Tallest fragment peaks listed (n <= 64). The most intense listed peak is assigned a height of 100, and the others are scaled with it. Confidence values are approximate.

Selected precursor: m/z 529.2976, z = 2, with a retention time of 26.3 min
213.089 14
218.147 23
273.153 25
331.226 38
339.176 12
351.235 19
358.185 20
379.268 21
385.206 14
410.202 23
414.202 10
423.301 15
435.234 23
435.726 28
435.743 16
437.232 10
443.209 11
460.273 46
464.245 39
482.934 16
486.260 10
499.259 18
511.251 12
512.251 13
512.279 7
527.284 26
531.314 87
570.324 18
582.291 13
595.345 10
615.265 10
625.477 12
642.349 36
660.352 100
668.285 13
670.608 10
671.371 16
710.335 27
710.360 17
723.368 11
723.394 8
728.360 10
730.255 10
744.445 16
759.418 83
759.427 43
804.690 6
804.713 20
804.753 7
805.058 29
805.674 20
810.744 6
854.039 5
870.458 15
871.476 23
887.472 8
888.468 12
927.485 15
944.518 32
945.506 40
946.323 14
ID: LGQVEAELAK
P(correct): 99%
Modified residues: none; Elemental formula: C46H80N12O16; Matched intensity: 44%; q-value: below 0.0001; Measured neutral mass: 1056.581 Da; Residues whose order the peaks leave open: E7-L8, A9-K10
Fragment annotation:
- y2, 218.147
- internal-AELA, 385.206
- y8-18^2, 435.234
- y8-17^2, 435.726
- internal-EAEL, 443.209
- y4, 460.273
- y9-17^2, 464.245
- b5, 527.284
- y5, 531.314
- y6-18, 642.349
- y6, 660.352
- b7-17, 710.335
- y7, 759.427
- y8-17, 870.458
- y8, 887.472
- y9-17, 927.485
- y9, 944.518

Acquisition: This sample is of Caulobacter vibrioides NA1000 origin. The sample: strain: NA1000; material: whole cells. Enzyme used for proteolysis: trypsin. Instrument used: timsTOF Pro.